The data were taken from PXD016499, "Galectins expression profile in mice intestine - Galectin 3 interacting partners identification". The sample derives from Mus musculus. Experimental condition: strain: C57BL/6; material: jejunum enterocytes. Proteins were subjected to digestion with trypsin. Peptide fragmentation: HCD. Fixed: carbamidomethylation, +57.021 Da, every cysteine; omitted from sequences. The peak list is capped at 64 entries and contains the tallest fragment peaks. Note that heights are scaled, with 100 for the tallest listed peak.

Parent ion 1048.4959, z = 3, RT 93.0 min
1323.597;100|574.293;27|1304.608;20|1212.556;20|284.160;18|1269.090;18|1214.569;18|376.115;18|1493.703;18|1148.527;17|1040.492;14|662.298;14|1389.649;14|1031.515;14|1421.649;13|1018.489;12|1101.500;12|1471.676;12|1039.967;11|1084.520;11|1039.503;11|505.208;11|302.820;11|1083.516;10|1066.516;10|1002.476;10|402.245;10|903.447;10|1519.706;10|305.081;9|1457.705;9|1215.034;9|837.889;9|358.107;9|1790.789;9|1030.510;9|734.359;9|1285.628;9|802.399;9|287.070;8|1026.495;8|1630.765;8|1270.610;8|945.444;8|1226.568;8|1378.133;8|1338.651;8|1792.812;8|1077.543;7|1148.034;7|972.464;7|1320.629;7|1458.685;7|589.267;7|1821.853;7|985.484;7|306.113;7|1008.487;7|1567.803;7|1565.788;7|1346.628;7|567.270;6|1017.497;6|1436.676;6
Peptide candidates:
1. TTVSM[+15.9949]ALEEYLVCHGIPCYTLDGDNIR, probability 0.90
Modifications: oxidation on M5; Molecular formula: C134H211N35O46S3; Error: +7.9 ppm; Matched intensity: 52%; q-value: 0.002; From protein: Bifunctional 3'-phosphoadenosine 5'-phosphosulfate synthase 1 (Papss1, Q60967); Protein positions: 66-92; Precursor neutral mass: 3142.466 Da; Order not fixed by the main ion series: T1-V3, Y10-L11, L21-D22, G23-D24, N25-R27
Peak assignments:
1323.597;100 (y11)|574.293;27 (y5)|1304.608;20 (y22^2)|1212.556;20 (y20^2)|284.160;18 (b3-H2O)|1269.090;18 (y21^2)|1214.569;18 (unknown)|376.115;18 (unknown)|1493.703;18 (y13)|1148.527;17 (y19^2 iso1)|1040.492;14 (unknown)|662.298;14 (y11^2)|1389.649;14 (y24-CH4SO^2)|1031.515;14 (unknown)|1421.649;13 (y24^2)|1018.489;12 (unknown)|1101.500;12 (unknown)|1471.676;12 (unknown)|1039.967;11 (unknown)|1084.520;11 (unknown)|1039.503;11 (unknown)|505.208;11 (unknown)|302.820;11 (unknown)|1083.516;10 (y18^2)|1066.516;10 (y9)|1002.476;10 (unknown)|402.245;10 (y3)|903.447;10 (y8)|1519.706;10 (unknown)|305.081;9 (unknown)|1457.705;9 (unknown)|1215.034;9 (unknown)|837.889;9 (unknown)|358.107;9 (unknown)|1790.789;9 (y15)|1030.510;9 (unknown)|734.359;9 (unknown)|1285.628;9 (unknown)|802.399;9 (y7)|287.070;8 (unknown)|1026.495;8 (unknown)|1630.765;8 (y14)|1270.610;8 (unknown)|945.444;8 (y16^2)|1226.568;8 (y10)|1378.133;8 (y23^2)|1338.651;8 (unknown)|1792.812;8 (unknown)|1077.543;7 (unknown)|1148.034;7 (y19^2)|972.464;7 (unknown)|1320.629;7 (unknown)|1458.685;7 (unknown)|589.267;7 (b6-H2O)|1821.853;7 (unknown)|985.484;7 (unknown)|306.113;7 (int(SM[+15.9949]A))|1008.487;7 (unknown)|1567.803;7 (unknown)|1565.788;7 (unknown)|1346.628;7 (unknown)|567.270;6 (unknown)|1017.497;6 (unknown)|1436.676;6 (y12)